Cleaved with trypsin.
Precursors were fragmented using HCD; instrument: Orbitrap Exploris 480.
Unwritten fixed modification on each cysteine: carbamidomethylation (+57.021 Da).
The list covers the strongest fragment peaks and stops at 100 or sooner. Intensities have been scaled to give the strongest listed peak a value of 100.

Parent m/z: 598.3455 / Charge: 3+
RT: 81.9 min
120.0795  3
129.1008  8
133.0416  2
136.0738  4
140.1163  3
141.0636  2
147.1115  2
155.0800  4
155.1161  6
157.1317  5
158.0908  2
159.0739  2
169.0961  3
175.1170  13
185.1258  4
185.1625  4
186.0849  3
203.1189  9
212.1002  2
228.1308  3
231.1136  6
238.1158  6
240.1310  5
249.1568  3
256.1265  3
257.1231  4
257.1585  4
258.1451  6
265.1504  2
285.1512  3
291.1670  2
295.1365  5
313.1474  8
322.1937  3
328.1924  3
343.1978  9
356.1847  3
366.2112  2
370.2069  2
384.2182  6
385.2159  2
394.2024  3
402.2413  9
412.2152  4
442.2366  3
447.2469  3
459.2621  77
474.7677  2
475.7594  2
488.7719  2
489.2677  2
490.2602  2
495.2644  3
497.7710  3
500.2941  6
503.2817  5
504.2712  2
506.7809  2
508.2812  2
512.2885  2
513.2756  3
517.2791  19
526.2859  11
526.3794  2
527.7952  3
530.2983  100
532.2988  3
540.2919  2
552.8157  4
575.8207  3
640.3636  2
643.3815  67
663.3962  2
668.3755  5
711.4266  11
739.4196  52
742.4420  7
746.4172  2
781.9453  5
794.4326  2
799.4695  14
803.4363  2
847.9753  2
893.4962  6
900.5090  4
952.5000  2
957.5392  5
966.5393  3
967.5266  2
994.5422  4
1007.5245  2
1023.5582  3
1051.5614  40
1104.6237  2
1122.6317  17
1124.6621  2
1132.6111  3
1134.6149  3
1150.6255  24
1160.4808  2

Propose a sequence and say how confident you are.
  VMLRPAAPGTGVIAGGAVR, probability 0.99

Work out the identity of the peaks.
530.2983 y6
459.2621 y5
643.3815 y7
739.4196 b7
1051.5614 b11
1150.6255 b12
517.2791 b11-H2O++
1122.6317 a12
799.4695 y9
175.1170 y1
526.2859 b11++
711.4266 a7
402.2413 y4
203.1189 a2
313.1474 internal-PGTG
742.4420 y8
893.4962 b9
231.1136 b2
238.1158 internal-PGT-H2O
500.2941 b4
668.3755 b6
157.1317 internal-IA-CO
957.5392 y11
240.1310 internal-PAA
781.9453 y17++
257.1585 y2-NH3
185.1258 internal-IA
155.0800 internal-PG
900.5090 y10
412.2152 internal-PGTGV
994.5422 b10
257.1231 internal-AGGA
497.7710 b10++
513.2756 y6-NH3
1132.6111 b12-H2O
322.1937 y7++
966.5393 a10
442.2366 y5-NH3
1023.5582 a11
285.1512 internal-GGAV
186.0849 internal-AGG
256.1265 internal-PGT
527.7952 y12++
328.1924 y3-NH3
447.2469 b9++
394.2024 internal-PAAPG
169.0961 internal-PA
575.8207 b12++
228.1308 internal-GAV
488.7719 b10-H2O++
159.0739 internal-GT
158.0908 y1-NH3
141.0636 internal-GT-H2O
385.2159 y4-NH3
489.2677 b10-NH3++

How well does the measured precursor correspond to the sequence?
theoretical_mz=598.3453; error=+0.3 ppm.

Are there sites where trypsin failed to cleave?
No, none.

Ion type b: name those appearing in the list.
b2, b4, b6, b7, b9, b10, b11 and b12.

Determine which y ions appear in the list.
y1, y4, y5, y6, y7, y8, y9, y10, y11, y12 and y17.